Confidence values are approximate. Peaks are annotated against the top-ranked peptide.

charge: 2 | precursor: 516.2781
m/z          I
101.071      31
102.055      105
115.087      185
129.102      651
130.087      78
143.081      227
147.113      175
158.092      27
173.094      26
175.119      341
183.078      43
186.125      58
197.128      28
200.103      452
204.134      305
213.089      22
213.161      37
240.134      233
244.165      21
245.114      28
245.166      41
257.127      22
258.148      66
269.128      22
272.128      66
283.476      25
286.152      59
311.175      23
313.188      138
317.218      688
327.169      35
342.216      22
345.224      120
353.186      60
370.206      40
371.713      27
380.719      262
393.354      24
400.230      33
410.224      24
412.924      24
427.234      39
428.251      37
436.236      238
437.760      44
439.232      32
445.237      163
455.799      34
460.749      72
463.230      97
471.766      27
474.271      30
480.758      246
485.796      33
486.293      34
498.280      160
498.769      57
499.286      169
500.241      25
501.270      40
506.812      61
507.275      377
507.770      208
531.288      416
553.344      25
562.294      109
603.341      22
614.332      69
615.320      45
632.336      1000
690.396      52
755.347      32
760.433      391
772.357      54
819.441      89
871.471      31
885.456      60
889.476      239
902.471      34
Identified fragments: 102.055 -> E immonium, 115.087 -> a(2), 143.081 -> b(2), 158.092 -> y(1)-NH3, 175.119 -> y(1), 272.128 -> b(3), 345.224 -> y(3), 371.713 -> y(7)-H2O 2+, 380.719 -> y(7) 2+, 436.236 -> y(8)-H2O 2+, 445.237 -> y(8) 2+, 474.271 -> y(4), 480.758 -> y(9) 2+, 501.270 -> b(5), 507.275 -> parent-H2O 2+, 507.770 -> parent-NH3 2+, 531.288 -> y(5), 614.332 -> y(6)-H2O, 632.336 -> y(6), 760.433 -> y(7), 871.471 -> y(8)-H2O, 889.476 -> y(8)
Sequence: AAEKTGEGIR
How sure: 0.99
Lower-ranked matches: none
Calculated mass: 1030.5407 Da
Matched intensity: 49%
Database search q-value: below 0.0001
From protein: Transketolase (Amuc_0530, B2UNZ8)
Residues: 582-591
Species: Akkermansia muciniphila
Neutral mass: 1030.542 Da

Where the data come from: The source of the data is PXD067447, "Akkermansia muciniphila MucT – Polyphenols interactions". Sample origin: Akkermansia muciniphila ATCC BAA-835. Experimental condition: strain: MucT (ATCC BAA-835); material: cells; medium: basal medium; treatment: vehicle control; time: 21 h. Proteolysis: trypsin. The measurements used Orbitrap Exploris 480 as the mass spectrometer and HCD for fragmentation.